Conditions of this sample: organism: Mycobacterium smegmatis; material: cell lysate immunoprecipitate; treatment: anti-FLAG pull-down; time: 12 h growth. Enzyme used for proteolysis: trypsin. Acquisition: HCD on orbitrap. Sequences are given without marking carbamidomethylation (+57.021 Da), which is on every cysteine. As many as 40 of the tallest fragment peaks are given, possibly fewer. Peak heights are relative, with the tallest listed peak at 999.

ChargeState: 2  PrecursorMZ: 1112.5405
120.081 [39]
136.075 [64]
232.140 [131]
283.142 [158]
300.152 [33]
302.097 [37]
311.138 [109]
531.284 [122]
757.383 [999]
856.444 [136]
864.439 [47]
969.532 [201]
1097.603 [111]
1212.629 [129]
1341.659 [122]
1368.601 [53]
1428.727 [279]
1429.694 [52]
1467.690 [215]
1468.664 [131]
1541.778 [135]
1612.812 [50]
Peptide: YFADDALSEDKLVPEGIEGR [0.90]
Chemical formula: C98H150N24O35
Share of listed intensity explained: 77%
Cleavages seen: 8 of 19
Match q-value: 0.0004
Stretches of unproven order: Y1-F2, A3-D4, D5-L7, S8-K11, P14-E15, G16-E18, G19-R20
Ion assignments: imm(F) = 120.08, imm(Y) = 136.08, y2 = 232.14, a2 = 283.14, int DAL = 300.15, int ADD = 302.10, b2 = 311.14, y5 = 531.28, y7 = 757.38, y8 = 856.44, y16++ = 864.44, y9 = 969.53, y13 = 1428.73, b13 = 1467.69